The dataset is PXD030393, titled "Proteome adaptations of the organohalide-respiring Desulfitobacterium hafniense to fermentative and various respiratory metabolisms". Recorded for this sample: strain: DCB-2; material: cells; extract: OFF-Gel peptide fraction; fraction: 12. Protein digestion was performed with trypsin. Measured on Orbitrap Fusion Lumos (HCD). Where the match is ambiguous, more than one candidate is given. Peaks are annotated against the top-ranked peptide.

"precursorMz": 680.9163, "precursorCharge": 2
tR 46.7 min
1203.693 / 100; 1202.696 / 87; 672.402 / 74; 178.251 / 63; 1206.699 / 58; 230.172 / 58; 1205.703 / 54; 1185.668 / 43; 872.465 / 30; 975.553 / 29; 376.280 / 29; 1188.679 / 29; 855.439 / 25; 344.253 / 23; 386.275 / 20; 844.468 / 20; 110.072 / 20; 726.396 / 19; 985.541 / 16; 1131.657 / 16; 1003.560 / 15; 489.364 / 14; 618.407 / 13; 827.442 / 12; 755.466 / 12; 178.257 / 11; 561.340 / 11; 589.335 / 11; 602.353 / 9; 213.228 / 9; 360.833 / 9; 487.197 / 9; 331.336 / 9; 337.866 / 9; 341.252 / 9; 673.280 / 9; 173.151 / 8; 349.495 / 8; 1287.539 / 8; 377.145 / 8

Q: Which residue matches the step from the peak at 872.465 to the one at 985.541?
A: Measured gap 113.076 versus residue mass 113.084: a match to leucine or isoleucine (L/I).

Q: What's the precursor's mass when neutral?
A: Computed: 1359.818 Da. Method: (m/z − 1.00728) × 2.

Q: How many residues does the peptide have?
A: Its length is 7 residues.

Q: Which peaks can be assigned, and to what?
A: {"672.402": "p-17^2", "230.172": "whole tag", "872.465": "b5", "975.553": "y6", "376.280": "y1", "855.439": "b5-17", "386.275": "b1", "844.468": "a5", "110.072": "imm H", "726.396": "b4-17", "985.541": "b6", "489.364": "y2", "618.407": "y3", "755.466": "y4", "589.335": "b3-17", "487.197": "int GYHE"}

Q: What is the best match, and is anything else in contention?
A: [TMT6plex]-RGYHEIK[TMT6plex] (prob. 0.98)

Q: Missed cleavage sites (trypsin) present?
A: Total missed: 1 (after R1).

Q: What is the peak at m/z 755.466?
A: m/z 755.466 is y4: the last 4 residues (HEIK), charge 1+.